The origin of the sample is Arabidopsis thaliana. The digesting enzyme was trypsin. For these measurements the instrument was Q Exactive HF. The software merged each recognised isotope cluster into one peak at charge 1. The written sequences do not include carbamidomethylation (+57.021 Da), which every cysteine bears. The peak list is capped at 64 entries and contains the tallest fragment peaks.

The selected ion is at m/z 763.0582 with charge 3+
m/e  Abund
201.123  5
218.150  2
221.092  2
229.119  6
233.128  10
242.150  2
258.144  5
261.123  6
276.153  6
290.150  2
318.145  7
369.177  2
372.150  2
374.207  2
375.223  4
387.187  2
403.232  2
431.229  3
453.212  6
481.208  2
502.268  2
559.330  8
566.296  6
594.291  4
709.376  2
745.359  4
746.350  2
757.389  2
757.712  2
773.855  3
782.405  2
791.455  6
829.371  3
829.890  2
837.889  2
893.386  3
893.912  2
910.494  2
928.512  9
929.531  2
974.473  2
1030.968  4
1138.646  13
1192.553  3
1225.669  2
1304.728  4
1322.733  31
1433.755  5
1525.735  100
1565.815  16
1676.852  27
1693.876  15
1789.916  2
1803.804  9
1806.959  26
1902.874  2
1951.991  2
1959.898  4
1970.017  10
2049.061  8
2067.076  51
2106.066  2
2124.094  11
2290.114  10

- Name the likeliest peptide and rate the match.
  YGPYLQNEPSPLHTTTIVEK (prob. 0.99)

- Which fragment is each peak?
  2067.08 [y18] | 1322.73 [y12] | 1676.85 [y15-NH3] | 1806.96 [y16] | 1565.82 [y14] | 1693.88 [y15] | 1138.65 [y10] | 2124.09 [y19] | 1970.02 [y17] | 233.13 [int(PY-CO)] | 928.51 [y8] | 2049.06 [y18-H2O] | 318.15 [b3] | 261.12 [int(PY)] | 229.12 [int(VE)] | 453.21 [a4] | 566.30 [a5] | 276.15 [y2] | 791.46 [y7] | 1433.76 [y13-H2O] | 201.12 [int(VE-CO)] | 258.14 [y2-H2O] | 375.22 [y3] | 594.29 [b5] | 1304.73 [y12-H2O] | 431.23 [int(GPYL)] | 481.21 [b4] | 374.21 [int(PYL)] | 221.09 [b2] | 1225.67 [y11] | 1789.92 [y16-NH3] | 757.39 [p-NH3^3] | 502.27 [int(PYLQ)] | 242.15 [int(LQ)] | 910.49 [y8-H2O] | 372.15 [int(QNE)] | 290.15 [a3]

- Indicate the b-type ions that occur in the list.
  b2, b3, b4 and b5.

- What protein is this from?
  V-type proton ATPase subunit d2 (VHA-d2, Q9LHA4), residues 54 to 73 (other genes whose proteins hold it: 1).

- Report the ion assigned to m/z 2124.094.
  m/z 2124.094 is due to y19, that is, the last 19 residues (GPYLQNEPSPLHTTTIVEK), charge 1+.